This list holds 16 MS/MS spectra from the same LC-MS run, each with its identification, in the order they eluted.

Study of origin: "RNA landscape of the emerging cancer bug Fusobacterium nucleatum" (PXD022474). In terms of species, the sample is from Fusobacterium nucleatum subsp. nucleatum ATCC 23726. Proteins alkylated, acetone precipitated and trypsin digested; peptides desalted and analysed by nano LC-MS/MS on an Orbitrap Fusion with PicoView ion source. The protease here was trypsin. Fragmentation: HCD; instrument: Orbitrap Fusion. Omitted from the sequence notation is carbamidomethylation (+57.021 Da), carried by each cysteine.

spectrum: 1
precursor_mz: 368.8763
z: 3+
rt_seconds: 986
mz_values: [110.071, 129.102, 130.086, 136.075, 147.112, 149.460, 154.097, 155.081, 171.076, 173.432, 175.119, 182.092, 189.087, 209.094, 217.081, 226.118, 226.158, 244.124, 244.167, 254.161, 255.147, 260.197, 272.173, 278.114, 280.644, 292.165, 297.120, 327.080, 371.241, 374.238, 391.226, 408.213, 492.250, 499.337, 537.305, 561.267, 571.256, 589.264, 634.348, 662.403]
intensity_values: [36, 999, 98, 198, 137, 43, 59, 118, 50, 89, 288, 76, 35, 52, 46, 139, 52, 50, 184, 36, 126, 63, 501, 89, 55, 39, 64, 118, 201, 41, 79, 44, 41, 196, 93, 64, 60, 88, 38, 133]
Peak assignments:
272.173  y(2)
175.119  y(1)
371.241  y(3)
136.075  Imm-Y
499.337  y(4)
662.403  y(5)
255.147  y(2)-NH3
589.264  b(5)-NH3
182.092  b(2)-H2O
297.120  b(3)-H2O
254.161  y(2)-H2O
Ranking: {"QADKYKVPR": "very strong, 99%"}
Formula: C49H81N15O14
Matched intensity: 39%

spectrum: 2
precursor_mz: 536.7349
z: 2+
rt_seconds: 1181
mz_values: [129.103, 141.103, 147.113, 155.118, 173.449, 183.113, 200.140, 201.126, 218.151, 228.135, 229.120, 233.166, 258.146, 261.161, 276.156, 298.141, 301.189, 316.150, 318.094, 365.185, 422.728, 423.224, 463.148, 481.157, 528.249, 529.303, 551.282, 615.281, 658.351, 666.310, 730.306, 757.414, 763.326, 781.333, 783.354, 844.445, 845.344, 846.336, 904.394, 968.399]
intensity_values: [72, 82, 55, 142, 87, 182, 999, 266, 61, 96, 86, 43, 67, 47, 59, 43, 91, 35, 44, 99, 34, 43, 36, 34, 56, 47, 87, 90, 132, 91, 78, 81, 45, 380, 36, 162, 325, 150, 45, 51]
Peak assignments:
200.140  a(2)
781.333  y(7)-CH4SO
845.344  y(7)
201.126  y(2)-NH3
365.185  y(3)
228.135  b(2)
666.310  y(6)-CH4SO
301.189  y(3)-CH4SO
615.281  y(5)
551.282  y(5)-CH4SO
229.120  internal ID
730.306  y(6)
129.103  y(1)-H2O
218.151  y(2)
528.249  y(4)
147.113  y(1)
318.094  internal DDS
481.157  internal DDSY
Ranking: {"NIDDSYM(ox)AK": "very strong, 99%"}
Formula: C44H69N11O18S
Matched intensity: 65%

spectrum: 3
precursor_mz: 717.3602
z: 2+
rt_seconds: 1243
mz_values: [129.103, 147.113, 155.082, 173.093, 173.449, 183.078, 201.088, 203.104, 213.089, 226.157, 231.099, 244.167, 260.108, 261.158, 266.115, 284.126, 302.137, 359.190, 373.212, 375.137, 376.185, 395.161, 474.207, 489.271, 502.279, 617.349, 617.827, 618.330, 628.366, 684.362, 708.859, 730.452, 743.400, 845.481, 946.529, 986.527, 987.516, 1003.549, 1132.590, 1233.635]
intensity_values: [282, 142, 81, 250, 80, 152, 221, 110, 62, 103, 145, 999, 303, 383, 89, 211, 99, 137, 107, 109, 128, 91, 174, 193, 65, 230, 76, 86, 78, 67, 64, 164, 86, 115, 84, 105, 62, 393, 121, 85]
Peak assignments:
1003.549  y(9)
261.158  y(2)
129.103  y(1)-H2O
173.093  a(2)
201.088  b(2)
284.126  b(3)-H2O
489.271  y(4)
730.452  y(6)
183.078  b(2)-H2O
231.099  internal TE
147.113  y(1)
376.185  y(3)
1132.590  y(10)
845.481  y(7)
203.104  internal TE-CO
986.527  y(9)-NH3
302.137  b(3)
1233.635  y(11)
946.529  y(8)
502.279  y(9) 2+
213.089  internal TE-H2O
Ranking: {"EATEGTDLKLDNK": "very strong, 99%"}
Formula: C59H100N16O25
Matched intensity: 54%

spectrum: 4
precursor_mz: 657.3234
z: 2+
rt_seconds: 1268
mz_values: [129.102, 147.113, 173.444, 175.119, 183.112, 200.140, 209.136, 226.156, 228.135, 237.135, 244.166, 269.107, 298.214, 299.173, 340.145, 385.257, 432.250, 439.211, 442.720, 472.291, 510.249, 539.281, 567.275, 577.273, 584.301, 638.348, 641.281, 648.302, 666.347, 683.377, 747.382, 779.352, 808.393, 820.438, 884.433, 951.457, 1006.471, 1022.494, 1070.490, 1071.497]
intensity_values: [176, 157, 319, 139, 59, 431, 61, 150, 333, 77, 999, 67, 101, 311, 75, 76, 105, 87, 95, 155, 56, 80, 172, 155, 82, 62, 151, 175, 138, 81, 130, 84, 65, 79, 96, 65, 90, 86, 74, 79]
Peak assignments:
244.166  y(2)
200.140  a(2)
228.135  b(2)
299.173  b(3)
129.102  y(1)-H2O
648.302  y(6)
567.275  b(5)
147.113  y(1)
577.273  y(5)
226.156  y(2)-H2O
666.347  b(6)
747.382  y(7)
884.433  y(8)
442.720  y(8) 2+
439.211  internal AMHV
683.377  y(7)-CH4SO
539.281  a(5)
1071.497  b(10) isotope
820.438  y(8)-CH4SO
237.135  internal HV
340.145  internal AMH
1070.490  b(10)
269.107  internal MH
638.348  a(6)
Ranking: {"NIAMHVAAM(ox)DPK": "very strong, 99%"}
Formula: C55H92N16O17S2
Matched intensity: 72%

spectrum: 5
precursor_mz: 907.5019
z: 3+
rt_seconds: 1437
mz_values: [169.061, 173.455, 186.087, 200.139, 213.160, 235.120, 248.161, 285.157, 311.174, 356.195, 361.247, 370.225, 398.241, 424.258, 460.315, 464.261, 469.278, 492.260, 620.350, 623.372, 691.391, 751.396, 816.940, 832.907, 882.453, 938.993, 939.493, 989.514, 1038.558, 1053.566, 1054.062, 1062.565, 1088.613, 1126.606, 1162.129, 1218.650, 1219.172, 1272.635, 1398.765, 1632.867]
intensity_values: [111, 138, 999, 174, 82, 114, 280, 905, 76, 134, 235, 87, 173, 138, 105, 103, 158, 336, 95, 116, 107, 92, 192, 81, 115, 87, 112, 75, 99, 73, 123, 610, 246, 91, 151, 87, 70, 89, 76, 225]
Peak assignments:
186.087  b(2)
285.157  b(3)
1062.565  y(19) 2+
492.260  internal PGSIH
248.161  y(2)
1088.613  b(11)
361.247  y(3)
1632.867  y(14)
816.940  y(14) 2+
200.139  internal AK
398.241  b(4)
469.278  b(5)
1162.129  y(21) 2+
1054.062  y(19)-NH3 2+
623.372  y(5)
235.120  internal HP
169.061  b(2)-NH3
460.315  y(4)
1126.606  y(20) 2+
1218.650  y(22) 2+
213.160  internal VL
1398.765  y(12)
1053.566  y(19)-H2O 2+
Ranking: {"GQVLAKPGSIHPHTNFKGEVYVLTK": "strong, 90%"}
Formula: C125H198N34O34
Matched intensity: 77%

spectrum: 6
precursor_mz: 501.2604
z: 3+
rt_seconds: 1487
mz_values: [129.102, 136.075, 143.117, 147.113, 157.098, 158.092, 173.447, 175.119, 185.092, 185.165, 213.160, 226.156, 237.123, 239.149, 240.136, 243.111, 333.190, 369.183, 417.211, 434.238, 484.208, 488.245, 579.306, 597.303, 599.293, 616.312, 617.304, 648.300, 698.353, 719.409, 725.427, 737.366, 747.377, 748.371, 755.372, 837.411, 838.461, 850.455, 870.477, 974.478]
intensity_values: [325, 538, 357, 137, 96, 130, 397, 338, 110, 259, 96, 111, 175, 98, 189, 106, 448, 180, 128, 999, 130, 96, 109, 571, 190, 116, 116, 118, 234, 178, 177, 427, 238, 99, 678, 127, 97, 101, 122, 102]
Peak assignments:
434.238  y(4)
755.372  y(7)
597.303  y(5)
136.075  Imm-Y
333.190  y(3)
737.366  y(7)-H2O
175.119  y(1)
698.353  y(6)
240.136  b(2)-NH3
369.183  b(3)-NH3
158.092  y(1)-NH3
417.211  y(4)-NH3
616.312  b(5)-H2O
185.092  b(3)-NH3 2+
239.149  b(2)-H2O
Ranking: {"QKEFTLGTYTGTR": "very strong, 99%"}
Formula: C66H104N18O22
Matched intensity: 56%

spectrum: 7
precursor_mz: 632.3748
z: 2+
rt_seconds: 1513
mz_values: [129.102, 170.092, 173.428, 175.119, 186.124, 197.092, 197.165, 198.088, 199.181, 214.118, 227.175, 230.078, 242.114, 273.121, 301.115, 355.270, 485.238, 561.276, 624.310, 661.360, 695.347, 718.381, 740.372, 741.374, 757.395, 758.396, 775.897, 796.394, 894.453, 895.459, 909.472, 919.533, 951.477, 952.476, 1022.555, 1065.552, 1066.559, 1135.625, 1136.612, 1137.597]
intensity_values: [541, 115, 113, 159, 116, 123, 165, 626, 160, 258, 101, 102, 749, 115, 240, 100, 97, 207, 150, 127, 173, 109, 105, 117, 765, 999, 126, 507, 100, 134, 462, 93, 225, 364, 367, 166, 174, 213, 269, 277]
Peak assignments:
796.394  y(8)
909.472  y(9)
1022.555  y(10)
695.347  y(7)
175.119  y(1)
624.310  y(6)
273.121  internal ASGG
355.270  b(3)
Ranking: {"KLIITASGGTFR": "very strong, 99%"}
Formula: C57H98N16O16
Matched intensity: 20%

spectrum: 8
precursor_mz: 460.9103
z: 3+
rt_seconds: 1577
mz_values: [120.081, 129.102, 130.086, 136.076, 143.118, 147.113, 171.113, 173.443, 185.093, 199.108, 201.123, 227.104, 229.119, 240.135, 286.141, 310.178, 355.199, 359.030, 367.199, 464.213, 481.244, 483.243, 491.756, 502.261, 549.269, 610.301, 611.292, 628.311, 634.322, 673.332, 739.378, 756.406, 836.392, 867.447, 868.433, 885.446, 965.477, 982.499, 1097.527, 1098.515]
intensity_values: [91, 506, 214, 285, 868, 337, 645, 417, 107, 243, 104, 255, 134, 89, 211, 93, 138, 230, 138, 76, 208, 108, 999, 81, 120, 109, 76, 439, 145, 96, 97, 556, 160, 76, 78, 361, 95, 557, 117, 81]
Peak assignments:
491.756  y(8) 2+
143.118  a(2)
171.113  b(2)
982.499  y(8)
756.406  y(6)
129.102  y(1)-H2O
628.311  y(5)
885.446  y(7)
147.113  y(1)
136.076  Imm-Y
227.104  internal PE
199.108  internal PE-CO
130.086  y(1)-NH3
286.141  internal GLD
481.244  y(4)
634.322  y(11) 2+
355.199  internal PEK
367.199  y(3)
229.119  internal LD
549.269  y(9) 2+
1097.527  y(9)
483.243  y(8)-NH3 2+
201.123  internal LD-CO
739.378  y(6)-NH3
673.332  internal PEKFNG
965.477  y(8)-NH3
310.178  y(2)
120.081  Imm-F
868.433  y(7)-NH3
611.292  y(5)-NH3
867.447  y(7)-H2O
464.213  y(4)-NH3
Ranking: {"LGLDPEKFNGYK": "very strong, 99%"}
Formula: C64H97N15O19
Matched intensity: 87%

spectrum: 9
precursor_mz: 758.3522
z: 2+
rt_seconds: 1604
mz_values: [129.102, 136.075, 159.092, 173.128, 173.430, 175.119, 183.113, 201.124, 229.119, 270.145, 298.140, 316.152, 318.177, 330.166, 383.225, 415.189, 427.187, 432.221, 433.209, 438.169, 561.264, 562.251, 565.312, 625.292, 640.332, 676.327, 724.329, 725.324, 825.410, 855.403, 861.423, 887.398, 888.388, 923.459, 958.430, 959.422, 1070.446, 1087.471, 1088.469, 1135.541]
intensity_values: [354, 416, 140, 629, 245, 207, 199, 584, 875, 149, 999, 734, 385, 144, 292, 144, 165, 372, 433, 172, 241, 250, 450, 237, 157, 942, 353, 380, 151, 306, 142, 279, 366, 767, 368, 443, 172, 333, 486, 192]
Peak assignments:
298.140  b(3)-H2O
229.119  b(2)
316.152  b(3)
201.124  a(2)
136.075  Imm-Y
318.177  y(3)
432.221  y(4)
958.430  y(8)
129.102  y(1)-H2O
724.329  y(6)
1087.471  y(9)
887.398  y(7)
561.264  y(5)
1070.446  y(9)-NH3
330.166  internal SIE
Ranking: {"LDSIEAYYENGNK": "very strong, 99%"}
Formula: C66H98N16O25
Matched intensity: 45%

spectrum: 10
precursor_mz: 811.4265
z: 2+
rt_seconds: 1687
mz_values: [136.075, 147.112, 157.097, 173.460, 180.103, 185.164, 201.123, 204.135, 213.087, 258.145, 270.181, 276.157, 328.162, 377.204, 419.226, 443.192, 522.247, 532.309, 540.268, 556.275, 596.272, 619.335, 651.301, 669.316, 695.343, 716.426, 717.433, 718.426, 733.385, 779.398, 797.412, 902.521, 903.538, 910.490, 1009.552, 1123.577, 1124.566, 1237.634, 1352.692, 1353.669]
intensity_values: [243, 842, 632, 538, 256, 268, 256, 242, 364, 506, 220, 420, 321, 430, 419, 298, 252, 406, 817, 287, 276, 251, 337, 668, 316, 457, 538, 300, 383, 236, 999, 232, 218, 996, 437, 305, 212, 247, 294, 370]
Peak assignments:
797.412  y(6)
910.490  y(7)
147.112  y(1)
540.268  y(4)
669.316  y(5)
157.097  b(2)
258.145  y(2)-H2O
1009.552  y(8)
377.204  y(3)
276.157  y(2)
733.385  y(12) 2+
651.301  y(5)-H2O
328.162  internal NNV
695.343  b(7)-NH3
1123.577  y(9)
443.192  internal DNNV
1352.692  y(11)
596.272  b(6)-NH3
522.247  y(4)-H2O
619.335  y(10) 2+
1237.634  y(10)
136.075  Imm-Y
779.398  y(6)-H2O
270.181  b(3)
Ranking: {"GVLDNNVIKEYTEK": "very strong, 99%"}
Formula: C71H116N18O25
Matched intensity: 67%

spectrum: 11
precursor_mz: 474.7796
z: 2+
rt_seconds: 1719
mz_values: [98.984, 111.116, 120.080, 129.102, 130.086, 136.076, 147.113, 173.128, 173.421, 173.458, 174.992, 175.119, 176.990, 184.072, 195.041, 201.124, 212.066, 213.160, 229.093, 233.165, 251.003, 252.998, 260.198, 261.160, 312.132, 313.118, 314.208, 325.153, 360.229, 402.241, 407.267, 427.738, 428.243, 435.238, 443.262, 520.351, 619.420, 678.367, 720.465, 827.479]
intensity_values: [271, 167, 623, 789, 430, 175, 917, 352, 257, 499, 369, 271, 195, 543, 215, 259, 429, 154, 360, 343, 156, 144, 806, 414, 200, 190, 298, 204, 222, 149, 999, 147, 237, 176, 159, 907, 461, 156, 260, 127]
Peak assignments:
407.267  y(3)
147.113  y(1)
520.351  y(4)
260.198  y(2)
129.102  y(1)-H2O
120.080  Imm-F
619.420  y(5)
130.086  y(1)-NH3
212.066  b(2)-NH3
261.160  internal IF
229.093  b(2)
173.128  internal TV-CO
233.165  internal IF-CO
314.208  internal TVI
720.465  y(6)
201.124  internal TV
360.229  internal VIF
312.132  b(3)-H2O
313.118  b(3)-NH3
213.160  internal VI
Ranking: {"NNTVIFLK": "very strong, 99%"}
Formula: C44H73N11O12
Matched intensity: 67%

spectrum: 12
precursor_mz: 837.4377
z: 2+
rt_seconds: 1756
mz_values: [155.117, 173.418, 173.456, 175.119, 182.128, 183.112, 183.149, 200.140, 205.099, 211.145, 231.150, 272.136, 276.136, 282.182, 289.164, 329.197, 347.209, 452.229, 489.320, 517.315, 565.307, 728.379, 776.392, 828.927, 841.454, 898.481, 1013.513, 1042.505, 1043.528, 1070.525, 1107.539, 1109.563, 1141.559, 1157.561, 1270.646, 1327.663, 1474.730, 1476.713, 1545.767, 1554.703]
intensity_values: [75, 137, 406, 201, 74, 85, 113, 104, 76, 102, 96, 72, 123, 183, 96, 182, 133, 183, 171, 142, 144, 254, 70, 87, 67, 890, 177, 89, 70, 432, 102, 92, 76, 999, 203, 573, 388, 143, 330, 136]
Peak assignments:
1157.561  y(10)
898.481  y(7)
1327.663  y(12)
1070.525  y(9)
1474.730  y(13)
1545.767  y(14)
728.379  y(5)
1270.646  y(11)
175.119  y(1)
452.229  y(3)
329.197  b(3)-H2O
1013.513  y(8)
489.320  a(5)
565.307  y(4)
517.315  b(5)
347.209  b(3)
276.136  internal AFG
200.140  b(2)
289.164  y(2)
1109.563  b(11)
828.927  precursor-NH3 2+
183.112  b(2)-NH3
205.099  internal FG
182.128  b(2)-H2O
272.136  y(2)-NH3
776.392  b(8)
841.454  y(6)
Ranking: {"KAFGLSGDGLYLYNR": "very strong, 99%"}
Formula: C77H116N20O22
Matched intensity: 79%

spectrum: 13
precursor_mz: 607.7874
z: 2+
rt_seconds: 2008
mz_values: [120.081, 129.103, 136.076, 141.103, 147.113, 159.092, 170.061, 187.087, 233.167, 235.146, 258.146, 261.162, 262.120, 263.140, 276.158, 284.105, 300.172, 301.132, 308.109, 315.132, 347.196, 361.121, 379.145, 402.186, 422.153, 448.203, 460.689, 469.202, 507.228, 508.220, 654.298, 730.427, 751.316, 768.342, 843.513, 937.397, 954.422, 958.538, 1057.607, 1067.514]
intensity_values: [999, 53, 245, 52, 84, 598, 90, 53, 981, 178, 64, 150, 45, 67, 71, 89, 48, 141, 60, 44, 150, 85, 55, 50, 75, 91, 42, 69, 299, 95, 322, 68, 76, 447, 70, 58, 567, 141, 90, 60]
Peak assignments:
120.081  Imm-F
233.167  a(2)
159.092  Imm-W
954.422  y(7)
768.342  y(6)
654.298  y(5)
507.228  y(4)
261.162  b(2)
347.196  y(3)
301.132  internal WN
448.203  internal WNF
361.121  internal CAE
147.113  y(1)
751.316  y(6)-NH3
422.153  internal NFC
276.158  y(2)
469.202  y(7)-NH3 2+
258.146  y(2)-H2O
308.109  internal FC
1067.514  y(8)
937.397  y(7)-NH3
379.145  internal FCA
129.103  y(1)-H2O
300.172  internal LW
262.120  internal NF
Ranking: {"FLWNFCAEK": "very strong, 99%"}
Formula: C58H79N13O14S
Matched intensity: 80%

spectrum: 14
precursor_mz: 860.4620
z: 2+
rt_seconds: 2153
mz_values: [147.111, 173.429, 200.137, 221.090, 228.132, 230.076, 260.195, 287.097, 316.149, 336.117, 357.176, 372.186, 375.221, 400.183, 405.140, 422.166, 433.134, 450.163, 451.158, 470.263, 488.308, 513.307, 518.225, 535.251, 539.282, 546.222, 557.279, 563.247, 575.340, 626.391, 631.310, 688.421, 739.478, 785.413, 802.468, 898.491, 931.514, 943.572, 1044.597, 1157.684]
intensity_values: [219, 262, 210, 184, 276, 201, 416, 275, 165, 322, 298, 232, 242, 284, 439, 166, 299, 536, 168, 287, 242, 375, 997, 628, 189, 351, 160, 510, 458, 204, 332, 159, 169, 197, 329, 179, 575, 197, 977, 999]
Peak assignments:
1157.684  y(10)
1044.597  y(9)
535.251  a(5)
931.514  y(8)
450.163  b(4)
563.247  b(5)
575.340  y(5)
260.195  y(2)
546.222  b(5)-NH3
802.468  y(7)
336.117  b(3)
433.134  b(4)-NH3
357.176  internal IEN
470.263  internal IIEN
400.183  internal GDNI
228.132  internal NI
287.097  internal GDN
375.221  y(3)
488.308  y(4)
147.111  y(1)
230.076  internal DN
221.090  b(2)
422.166  a(4)
316.149  internal SLD
688.421  y(6)
Ranking: {"YGDNIIIENLSLDIK": "very strong, 99%"}
Formula: C77H126N18O26
Matched intensity: 69%

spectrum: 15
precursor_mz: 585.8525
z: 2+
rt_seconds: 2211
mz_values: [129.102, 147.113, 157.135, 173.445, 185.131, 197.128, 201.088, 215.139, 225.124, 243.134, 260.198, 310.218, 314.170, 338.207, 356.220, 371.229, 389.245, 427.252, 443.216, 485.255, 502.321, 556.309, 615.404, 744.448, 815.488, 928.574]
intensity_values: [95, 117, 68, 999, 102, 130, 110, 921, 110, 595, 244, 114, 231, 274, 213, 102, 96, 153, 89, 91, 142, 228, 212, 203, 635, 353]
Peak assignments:
215.139  a(2)
815.488  y(7)
243.134  b(2)
928.574  y(8)
338.207  b(3)-H2O
260.198  y(2)
314.170  internal IAE
356.220  b(3)
615.404  y(5)
744.448  y(6)
427.252  b(4)
502.321  y(4)
147.113  y(1)
225.124  b(2)-H2O
201.088  internal AE
185.131  internal IA
371.229  y(3)-H2O
389.245  y(3)
129.102  y(1)-H2O
157.135  internal IA-CO
Ranking: {"ELIAELLEIK": "very strong, 99%"}
Formula: C54H95N11O17
Matched intensity: 75%

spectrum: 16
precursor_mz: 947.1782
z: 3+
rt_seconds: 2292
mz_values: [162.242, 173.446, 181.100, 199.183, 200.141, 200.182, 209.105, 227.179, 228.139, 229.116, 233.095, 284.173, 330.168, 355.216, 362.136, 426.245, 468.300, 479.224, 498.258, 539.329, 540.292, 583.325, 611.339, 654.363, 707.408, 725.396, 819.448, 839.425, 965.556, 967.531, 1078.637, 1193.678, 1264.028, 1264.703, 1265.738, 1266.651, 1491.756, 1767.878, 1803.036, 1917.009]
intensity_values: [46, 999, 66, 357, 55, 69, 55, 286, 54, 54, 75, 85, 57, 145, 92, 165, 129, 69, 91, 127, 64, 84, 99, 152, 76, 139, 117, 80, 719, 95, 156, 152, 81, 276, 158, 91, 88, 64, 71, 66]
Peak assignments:
965.556  y(9)
199.183  a(2)
227.179  b(2)
1264.703  y(12)
426.245  y(8)-NH3 2+
1078.637  y(10)
654.363  y(6)
1193.678  y(11)
355.216  y(3)
468.300  y(4)
498.258  internal PTLAD
284.173  y(2)
583.325  y(5)
1803.036  y(17)
1917.009  y(18)
209.105  internal AH
200.141  internal LN-CO
228.139  internal LN
Ranking: {"LIYSEVFANPTLNIADIPTLADIAHK": "strong, 90%"}
Formula: C131H207N31O39
Matched intensity: 52%